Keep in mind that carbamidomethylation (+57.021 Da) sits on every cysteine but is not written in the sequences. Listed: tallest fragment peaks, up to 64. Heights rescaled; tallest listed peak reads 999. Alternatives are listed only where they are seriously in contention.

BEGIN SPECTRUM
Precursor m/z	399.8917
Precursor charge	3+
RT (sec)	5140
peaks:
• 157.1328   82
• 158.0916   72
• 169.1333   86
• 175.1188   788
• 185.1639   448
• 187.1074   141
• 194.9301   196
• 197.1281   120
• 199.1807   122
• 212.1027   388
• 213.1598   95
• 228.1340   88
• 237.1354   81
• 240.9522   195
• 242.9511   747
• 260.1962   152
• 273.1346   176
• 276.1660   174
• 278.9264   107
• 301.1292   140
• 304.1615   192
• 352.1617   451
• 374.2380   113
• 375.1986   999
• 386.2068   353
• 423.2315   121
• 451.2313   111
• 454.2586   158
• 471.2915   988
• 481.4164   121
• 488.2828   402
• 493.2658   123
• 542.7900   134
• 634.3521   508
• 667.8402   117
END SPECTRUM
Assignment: IVDVHYPNIK
How sure: secure, 99%
Could also be: n/a
Modifications: none
Calculated mass: 1196.6554 Da
Error: -1.7 ppm
Intensity explained: 38%
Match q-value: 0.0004
Precursor neutral mass: 1196.653 Da
Residues whose order the peaks leave open: D3-V4, I9-K10
Fragment assignments: 185.16 is a2, 213.16 is b2, 260.20 is y2, 352.16 is internal DVH, 374.24 is y3, 386.21 is y6^2, 451.23 is internal VDVH, 454.26 is y4-NH3, 471.29 is y4, 542.79 is y9^2, 634.35 is y5

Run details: The origin of the sample is Pseudomonas aeruginosa PAO1. Enzyme: trypsin. For these measurements the instrument was Q Exactive.